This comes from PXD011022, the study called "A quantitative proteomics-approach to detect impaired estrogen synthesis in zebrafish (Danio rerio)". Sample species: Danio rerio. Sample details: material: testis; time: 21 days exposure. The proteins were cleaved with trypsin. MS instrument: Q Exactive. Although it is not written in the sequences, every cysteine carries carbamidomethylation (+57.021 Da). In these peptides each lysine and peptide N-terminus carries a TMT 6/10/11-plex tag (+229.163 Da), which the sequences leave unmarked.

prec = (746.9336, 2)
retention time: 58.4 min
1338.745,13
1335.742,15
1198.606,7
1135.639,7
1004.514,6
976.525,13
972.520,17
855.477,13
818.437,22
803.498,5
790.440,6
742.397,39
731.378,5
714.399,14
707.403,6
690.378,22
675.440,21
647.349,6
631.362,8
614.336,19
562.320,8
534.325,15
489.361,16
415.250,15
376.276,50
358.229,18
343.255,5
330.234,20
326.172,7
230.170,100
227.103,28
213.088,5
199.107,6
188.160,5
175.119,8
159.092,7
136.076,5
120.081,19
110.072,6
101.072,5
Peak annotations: y(1) +K = 376.276, y(2) +L = 489.361, y(3) +W = 675.440, y(4) +Q = 803.498, y(7) +GFQ = 1135.639, b(1) +Q = 358.229, b(2) +G = 415.250, b(3) +F = 562.320, b(4) +Q = 690.378, b(5) +Q = 818.437, b(6) +W = 1004.514, a(1) = 330.234, a(3) = 534.325, a(5) = 790.440, a(6) = 976.525, Imm-Q = 101.072, Imm-F = 120.081, Imm-W = 159.092, cleaved tag = 230.170
Assignment: QGFQQWLK
Confidence: 0.99
Alternative assignments: nothing close
PTMs: only the fixed ones | Chemical formula: C65[13C]8H111N15[15N]2O16 | Precursor mass error: -5.2 ppm | Matched intensity: 61% | Bond coverage: 7 of 7 | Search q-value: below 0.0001 | Protein match: Transgelin (tagln2, Q6TGT5) | Taxon: Danio rerio | Observed mass: 1491.853 Da | Order taken from the database: none